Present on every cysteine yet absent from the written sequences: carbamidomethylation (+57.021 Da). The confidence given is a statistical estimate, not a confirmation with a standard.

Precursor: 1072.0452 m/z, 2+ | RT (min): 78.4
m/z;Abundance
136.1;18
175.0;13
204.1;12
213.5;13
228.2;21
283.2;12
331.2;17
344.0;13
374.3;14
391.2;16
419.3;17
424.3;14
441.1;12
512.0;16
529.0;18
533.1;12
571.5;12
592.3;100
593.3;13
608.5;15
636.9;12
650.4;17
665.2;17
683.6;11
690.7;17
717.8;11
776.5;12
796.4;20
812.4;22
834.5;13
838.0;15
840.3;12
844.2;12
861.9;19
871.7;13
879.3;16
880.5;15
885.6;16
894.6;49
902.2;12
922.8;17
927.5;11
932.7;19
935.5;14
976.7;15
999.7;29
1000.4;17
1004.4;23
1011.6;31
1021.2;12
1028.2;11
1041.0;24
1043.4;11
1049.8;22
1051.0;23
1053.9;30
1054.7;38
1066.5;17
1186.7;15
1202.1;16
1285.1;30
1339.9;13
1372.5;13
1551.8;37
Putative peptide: VQVTSDDVIHSWAIPSFGGK (fairly high)
Modifications: none | Elemental formula: C97H147N25O30 | Precursor mass error: +0.6 ppm | Cleavages seen: 7 of 19 | Organism: Methylorubrum extorquens | Observed mass: 2142.076 Da | Stretches of unproven order: V1-Q2, V3-V8, S11-W12, A13-I14, P15-G18, G19-K20
Identified fragments: y2 = 204.1, b2 = 228.2, y4-NH3 = 391.2, y6 = 592.3, y6 M+1 = 593.3, y12 2+ = 650.4, y8 = 776.5, y10 = 1049.8, y11 = 1186.7, b14 = 1551.8

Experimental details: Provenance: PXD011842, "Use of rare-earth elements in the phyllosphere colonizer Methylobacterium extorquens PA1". Organism of origin: Methylorubrum extorquens PA1. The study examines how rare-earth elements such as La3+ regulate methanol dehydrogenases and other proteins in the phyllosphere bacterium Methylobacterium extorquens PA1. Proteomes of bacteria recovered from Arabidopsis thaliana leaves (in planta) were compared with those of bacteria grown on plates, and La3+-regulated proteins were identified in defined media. Experimental condition: strain: PA1; material: bacterial cells; setting: in planta (Arabidopsis thaliana phyllosphere). Proteins were proteolysed with trypsin. Instrument = Orbitrap Fusion; fragmentation = HCD. Fragments were measured at unit resolution, so match them within 0.5 m/z.